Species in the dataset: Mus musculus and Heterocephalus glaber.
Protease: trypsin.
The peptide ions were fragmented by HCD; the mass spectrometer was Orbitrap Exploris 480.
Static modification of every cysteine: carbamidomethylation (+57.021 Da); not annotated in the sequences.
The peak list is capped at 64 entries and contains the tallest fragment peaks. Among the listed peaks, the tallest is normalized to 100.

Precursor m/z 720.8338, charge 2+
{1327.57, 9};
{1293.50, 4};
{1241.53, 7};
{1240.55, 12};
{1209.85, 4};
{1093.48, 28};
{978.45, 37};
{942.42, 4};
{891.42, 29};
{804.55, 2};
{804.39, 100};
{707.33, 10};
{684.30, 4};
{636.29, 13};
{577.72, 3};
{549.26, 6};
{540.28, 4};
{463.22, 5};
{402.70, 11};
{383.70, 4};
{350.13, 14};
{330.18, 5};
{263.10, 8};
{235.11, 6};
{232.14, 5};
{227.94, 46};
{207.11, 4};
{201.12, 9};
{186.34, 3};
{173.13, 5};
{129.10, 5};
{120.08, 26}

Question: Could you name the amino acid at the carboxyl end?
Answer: Arginine (R)

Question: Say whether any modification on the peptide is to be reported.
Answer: None.

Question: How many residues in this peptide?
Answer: Length: 14 residues.

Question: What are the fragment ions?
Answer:
- 232.14: y2 +GR
- 549.26: y5 +STE
- 636.29: y6 +S
- 707.33: y7 +A
- 804.39: y8 +P
- 402.70: y8++
- 891.42: y9 +S
- 978.45: y10 +S
- 1093.48: y11 +D
- 1240.55: y12 +F
- 1327.57: y13 +S
- 201.12: b2 +LS
- 463.22: b4 +FD
- 330.18: b3-H2O
- 173.13: a2
- 207.11: internal SF-CO
- 235.11: internal SF
- 263.10: internal FD
- 350.13: internal SFD
- 120.08: Imm-F

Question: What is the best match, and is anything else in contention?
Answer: LSFDSSPASSTEGR
Reliability: very high, 99%

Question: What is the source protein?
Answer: Cdc42 effector protein 1 (Cdc42ep1, A0AAX6P8P9, Heterocephalus glaber), residues 138 to 151 (other genes whose proteins hold it: 1).

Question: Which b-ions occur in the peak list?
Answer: b2 and b4.

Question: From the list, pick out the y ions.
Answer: y2, y5, y6, y7, y8, y9, y10, y11, y12 and y13.

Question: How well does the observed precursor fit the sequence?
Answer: Since the calculated m/z is 720.8337, the error works out to +0.1 ppm.